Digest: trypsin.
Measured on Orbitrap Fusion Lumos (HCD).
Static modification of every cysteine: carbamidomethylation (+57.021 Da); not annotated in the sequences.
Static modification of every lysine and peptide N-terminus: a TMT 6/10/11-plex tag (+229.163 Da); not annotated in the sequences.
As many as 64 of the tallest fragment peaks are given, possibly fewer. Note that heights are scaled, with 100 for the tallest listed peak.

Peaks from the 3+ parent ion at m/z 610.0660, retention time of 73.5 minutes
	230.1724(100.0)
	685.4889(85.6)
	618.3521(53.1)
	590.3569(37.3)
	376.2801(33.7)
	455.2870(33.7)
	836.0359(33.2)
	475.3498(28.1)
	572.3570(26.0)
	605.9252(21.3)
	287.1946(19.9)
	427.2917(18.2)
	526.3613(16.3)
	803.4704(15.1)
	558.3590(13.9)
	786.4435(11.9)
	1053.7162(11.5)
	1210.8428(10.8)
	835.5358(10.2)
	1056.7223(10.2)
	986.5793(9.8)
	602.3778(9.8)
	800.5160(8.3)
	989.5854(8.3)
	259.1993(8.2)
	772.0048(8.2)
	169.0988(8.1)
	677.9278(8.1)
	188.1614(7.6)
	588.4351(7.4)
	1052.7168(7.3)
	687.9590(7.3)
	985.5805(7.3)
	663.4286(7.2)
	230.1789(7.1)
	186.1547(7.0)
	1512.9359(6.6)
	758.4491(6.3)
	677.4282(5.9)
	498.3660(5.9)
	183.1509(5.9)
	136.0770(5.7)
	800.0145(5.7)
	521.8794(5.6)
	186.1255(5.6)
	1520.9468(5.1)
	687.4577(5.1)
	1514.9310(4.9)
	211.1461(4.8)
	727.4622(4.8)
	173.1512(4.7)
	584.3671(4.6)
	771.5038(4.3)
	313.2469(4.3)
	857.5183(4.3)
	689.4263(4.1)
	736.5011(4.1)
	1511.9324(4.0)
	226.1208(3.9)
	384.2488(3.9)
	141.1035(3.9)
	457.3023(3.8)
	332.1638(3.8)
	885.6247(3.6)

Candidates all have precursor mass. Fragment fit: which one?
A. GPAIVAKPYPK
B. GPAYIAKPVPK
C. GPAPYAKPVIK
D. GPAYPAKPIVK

GPAYPAKPIVK, candidate D. Ion matches (b and y): 6 for A, 9 for B, 11 for C and 16 for D.

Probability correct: 99%
Fragment ions: 136.0770 = Imm-Y; 141.1035 = int(PA-CO); 169.0988 = int(PA); 183.1509 = int(PI-CO); 211.1461 = int(PI); 230.1724 = tag ion; 259.1993 = a1; 287.1946 = b1; 332.1638 = int(PAY); 376.2801 = y1; 384.2488 = b2; 427.2917 = a3; 455.2870 = b3; 475.3498 = y2; 521.8794 = y5²⁺; 526.3613 = int(PAK); 572.3570 = b7²⁺; 588.4351 = y3; 590.3569 = a4; 605.9252 = y7²⁺; 618.3521 = b4; 677.4282 = b9²⁺; 677.9278 = b9²⁺ M+1; 685.4889 = y4; 687.4577 = y8²⁺; 687.9590 = y8²⁺ M+1; 689.4263 = int(YPAK); 736.5011 = int(PAKPI); 758.4491 = a6; 771.5038 = y10²⁺; 786.4435 = b6; 857.5183 = int(PAYPAK); 1210.8428 = y7